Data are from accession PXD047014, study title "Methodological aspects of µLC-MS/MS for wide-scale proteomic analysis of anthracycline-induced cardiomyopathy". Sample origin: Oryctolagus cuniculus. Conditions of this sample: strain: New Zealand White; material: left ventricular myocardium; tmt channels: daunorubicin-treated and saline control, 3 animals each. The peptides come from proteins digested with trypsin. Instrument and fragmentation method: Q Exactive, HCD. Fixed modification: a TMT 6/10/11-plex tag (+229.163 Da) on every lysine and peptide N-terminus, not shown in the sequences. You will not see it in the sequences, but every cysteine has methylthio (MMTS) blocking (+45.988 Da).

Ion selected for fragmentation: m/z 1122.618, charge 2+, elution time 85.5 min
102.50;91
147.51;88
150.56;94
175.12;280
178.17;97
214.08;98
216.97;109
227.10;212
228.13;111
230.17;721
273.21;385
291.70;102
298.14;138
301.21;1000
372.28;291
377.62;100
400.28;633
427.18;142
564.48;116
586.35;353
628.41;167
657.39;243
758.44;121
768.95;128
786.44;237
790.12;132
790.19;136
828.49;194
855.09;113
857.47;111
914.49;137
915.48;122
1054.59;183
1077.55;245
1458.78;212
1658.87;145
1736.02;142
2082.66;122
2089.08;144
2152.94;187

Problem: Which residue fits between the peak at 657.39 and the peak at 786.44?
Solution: The peaks are 129.05 apart, matching glutamate (E) with residue mass 129.04.

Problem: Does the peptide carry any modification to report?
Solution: No, there is none to report.

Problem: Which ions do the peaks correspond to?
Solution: 175.12 -> y(1) +R | 628.41 -> y(5) | 828.49 -> y(7) +AE | 1054.59 -> y(9) +PE | 1458.78 -> y(13) | 1658.87 -> y(15) +AE | 301.21 -> b(1) +A | 400.28 -> b(2) +V | 586.35 -> b(3) +W | 657.39 -> b(4) +A | 786.44 -> b(5) +E | 857.47 -> b(6) +A | 914.49 -> b(7) +G | 1077.55 -> b(8) +Y | 273.21 -> a(1) | 372.28 -> a(2) | 758.44 -> a(5) | 227.10 -> int PE | 228.13 -> int LN | 298.14 -> int PEA | 427.18 -> int PEAE | 230.17 -> whole tag

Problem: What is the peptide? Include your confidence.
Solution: AVWAEAGYLPEAELLNLR, 99%